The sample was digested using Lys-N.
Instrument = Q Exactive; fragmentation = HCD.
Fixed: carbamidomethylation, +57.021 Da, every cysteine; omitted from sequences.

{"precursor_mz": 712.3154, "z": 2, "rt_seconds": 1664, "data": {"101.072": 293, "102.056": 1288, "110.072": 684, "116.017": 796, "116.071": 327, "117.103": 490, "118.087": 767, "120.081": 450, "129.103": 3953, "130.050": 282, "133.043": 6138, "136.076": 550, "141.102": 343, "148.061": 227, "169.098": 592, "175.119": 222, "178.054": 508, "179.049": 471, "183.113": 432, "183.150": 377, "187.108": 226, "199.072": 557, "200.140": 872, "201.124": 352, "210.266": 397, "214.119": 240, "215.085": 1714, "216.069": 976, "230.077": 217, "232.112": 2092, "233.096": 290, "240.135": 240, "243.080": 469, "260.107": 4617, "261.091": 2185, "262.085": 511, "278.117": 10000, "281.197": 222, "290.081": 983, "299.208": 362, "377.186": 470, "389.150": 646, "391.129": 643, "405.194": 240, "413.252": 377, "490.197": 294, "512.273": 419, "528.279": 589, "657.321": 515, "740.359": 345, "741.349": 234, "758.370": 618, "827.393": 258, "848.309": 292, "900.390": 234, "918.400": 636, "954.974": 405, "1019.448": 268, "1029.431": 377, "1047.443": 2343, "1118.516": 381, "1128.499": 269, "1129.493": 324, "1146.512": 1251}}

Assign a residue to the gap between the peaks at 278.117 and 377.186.
The gap comes to 99.069. The residue that fits is valine (V), residue mass 99.068.

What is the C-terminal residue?
That is valine (V).

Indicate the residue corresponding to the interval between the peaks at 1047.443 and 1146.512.
The separation is 99.069, consistent with valine (V) at residue mass 99.068.

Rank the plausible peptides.
AKVNDETCEVCV
Confidence: near certain

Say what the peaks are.
imm. E	102.056
y1	118.087
imm. C(cam)	133.043
b2-17	183.113
b2	200.140
y2-18	260.107
y2	278.117
b3-18	281.197
b3	299.208
y3	377.186
int CEV	389.150
int ETC	391.129
b4	413.252
int TCEV	490.197
b5	528.279
b6	657.321
b7-18	740.359
b7-17	741.349
b7	758.370
b8-18	900.390
b8	918.400
a9	1019.448
b9-18	1029.431
b9	1047.443
a10	1118.516
b10-18	1128.499
b10-17	1129.493
b10	1146.512

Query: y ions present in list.
y1, y2 and y3.

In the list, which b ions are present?
b2, b3, b4, b5, b6, b7, b8, b9 and b10.

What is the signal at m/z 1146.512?
Peak at m/z 1146.512, assigned b10: the first 10 residues (AKVNDETCEV), charge 1+.

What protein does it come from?
Mesencephalic astrocyte-derived neurotrophic factor homolog (A0A1I8HMC0), residues 18 to 29; it is shared, with other genes numbering 1.